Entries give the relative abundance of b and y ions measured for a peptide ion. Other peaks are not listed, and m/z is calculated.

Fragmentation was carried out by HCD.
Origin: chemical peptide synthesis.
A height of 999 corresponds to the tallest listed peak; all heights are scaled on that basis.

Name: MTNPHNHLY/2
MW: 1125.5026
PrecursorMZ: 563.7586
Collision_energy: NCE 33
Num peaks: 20
182.081 180 y1
233.095 400 b2
295.165 230 y2
342.167 200 y5²⁺
347.138 100 b3
390.693 390 y6²⁺
416.680 370 b7²⁺
432.224 200 y3
444.191 10 b4
447.714 150 y7²⁺
473.222 170 b8²⁺
498.238 190 y8²⁺
546.267 290 y4
683.326 400 y5
695.293 110 b6
780.379 999 y6
832.352 500 b7
894.422 170 y7
945.436 20 b8
995.469 190 y8

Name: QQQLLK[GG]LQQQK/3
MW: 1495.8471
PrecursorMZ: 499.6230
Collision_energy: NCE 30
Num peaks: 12
147.113 300 y1
257.124 220 b2
275.171 150 y2
403.230 220 y3
443.759 340 y6²⁺
498.267 210 b4
500.301 340 y7²⁺
531.289 529 y4
611.351 370 b5
644.373 999 y5
886.510 280 y6
999.595 70 y7

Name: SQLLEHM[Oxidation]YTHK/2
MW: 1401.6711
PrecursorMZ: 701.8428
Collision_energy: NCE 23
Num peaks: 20
147.113 260 y1
216.098 999 b2
284.172 370 y2
329.182 819 b3
385.219 210 y3
442.266 280 b4
537.755 130 y8²⁺
571.309 230 b5
594.298 889 y9²⁺
628.790 569 b10²⁺
695.318 410 y5
708.367 270 b6
832.377 809 y6
855.403 120 b7
961.420 909 y7
1018.466 240 b8
1074.504 849 y8
1119.514 330 b9
1187.588 470 y9
1256.573 210 b10

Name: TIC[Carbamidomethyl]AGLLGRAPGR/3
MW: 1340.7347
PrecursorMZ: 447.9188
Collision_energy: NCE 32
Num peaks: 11
175.119 60 y1
215.139 50 b2
307.180 10 y6²⁺
329.193 50 y3
363.722 20 y7²⁺
400.230 20 y4
448.775 110 y9²⁺
484.293 180 y10²⁺
555.808 40 b11²⁺
564.309 999 y11²⁺
620.851 30 y12²⁺

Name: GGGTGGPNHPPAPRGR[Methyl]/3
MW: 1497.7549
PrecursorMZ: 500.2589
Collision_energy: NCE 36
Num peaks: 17
115.050 80 b2
172.072 120 b3
189.135 160 y1
273.119 60 b4
285.677 10 y5²⁺
334.204 110 y6²⁺
382.730 999 y7²⁺
451.259 160 y8²⁺
499.310 20 y4
508.281 90 y9²⁺
556.807 320 y10²⁺
585.318 260 y11²⁺
613.829 689 y12²⁺
664.353 100 y13²⁺
667.400 70 y6
692.863 60 y14²⁺
764.453 230 y7

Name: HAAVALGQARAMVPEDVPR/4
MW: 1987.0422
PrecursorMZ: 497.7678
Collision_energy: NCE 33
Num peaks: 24
175.119 190 y1
209.103 699 b2
272.172 320 y2
280.140 260 b3
310.679 10 b7²⁺
356.685 959 y6²⁺
371.240 679 y3
379.209 320 b4
450.246 480 b5
486.267 709 y4
488.278 260 b10²⁺
523.796 879 b11²⁺
563.330 130 b6
589.317 889 b12²⁺
615.310 759 y5
620.827 20 y11²⁺
638.851 370 b13²⁺
684.856 90 y12²⁺
687.377 20 b14²⁺
712.362 999 y6
713.367 549 y13²⁺
769.909 20 y14²⁺
1046.585 20 b11
1177.626 20 b12

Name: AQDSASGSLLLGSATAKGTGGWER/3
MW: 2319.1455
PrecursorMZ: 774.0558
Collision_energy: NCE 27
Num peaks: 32
175.119 61 y1
200.103 463 b2
315.130 207 b3
402.162 85 b4
473.199 61 b5
547.262 12 y4
560.231 37 b6
567.289 24 y11²⁺
604.284 24 y5
610.805 24 y12²⁺
639.315 171 y13²⁺
695.857 158 y14²⁺
705.331 24 y6
752.399 207 y15²⁺
762.353 195 y7
808.941 122 y16²⁺
852.457 122 y17²⁺
880.968 414 y18²⁺
890.448 73 y8
915.963 49 b21²⁺
924.484 804 y19²⁺
960.003 366 y20²⁺
961.485 73 y9
1003.519 366 y21²⁺
1043.537 37 b11
1061.032 999 y22²⁺
1062.533 85 y10
1133.570 49 y11
1220.602 49 y12
1277.623 231 y13
1390.707 110 y14
1503.791 24 y15

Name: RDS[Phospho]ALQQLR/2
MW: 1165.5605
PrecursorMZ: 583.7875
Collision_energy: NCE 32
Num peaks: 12
175.119 989 y1
272.135 889 b2
288.203 180 y2
376.160 70 b6²⁺
416.262 160 y3
439.134 110 b3
623.255 220 b5
657.404 310 y5
728.441 999 y6
751.313 230 b6
879.372 200 b7
992.456 190 b8

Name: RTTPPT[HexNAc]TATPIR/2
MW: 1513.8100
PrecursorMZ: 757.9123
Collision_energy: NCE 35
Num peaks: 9
175.119 999 y1
359.204 240 b3
385.256 180 y3
1059.568 50 y8
1130.569 70 b9
1156.621 629 y9
1257.668 220 y10
1340.706 270 b11
1358.716 260 y11

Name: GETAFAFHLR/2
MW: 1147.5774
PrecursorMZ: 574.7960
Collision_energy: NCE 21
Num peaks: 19
175.119 100 y1
187.071 220 b2
288.119 240 b3
288.203 100 y2
359.156 200 b4
395.722 120 y6²⁺
425.262 230 y3
431.240 230 y7²⁺
481.764 999 y8²⁺
506.225 140 b5
546.285 50 y9²⁺
572.330 470 y4
577.262 160 b6
643.367 669 y5
724.330 50 b7
790.436 759 y6
861.473 210 y7
962.521 210 y8
974.473 70 b9

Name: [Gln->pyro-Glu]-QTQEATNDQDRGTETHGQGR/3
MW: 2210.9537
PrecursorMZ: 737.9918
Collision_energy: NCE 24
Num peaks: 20
277.643 30 y5²⁺
328.167 90 y6²⁺
341.146 200 b3
417.220 110 y4
470.188 390 b4
541.225 220 b5
549.774 160 y10²⁺
554.279 40 y5
607.287 30 y11²⁺
642.273 130 b6
655.327 30 y6
671.316 230 y12²⁺
728.830 280 y13²⁺
785.851 450 y14²⁺
836.375 999 y15²⁺
871.343 30 b8
871.894 819 y16²⁺
898.378 50 b16²⁺
936.415 410 y17²⁺
1114.428 30 b10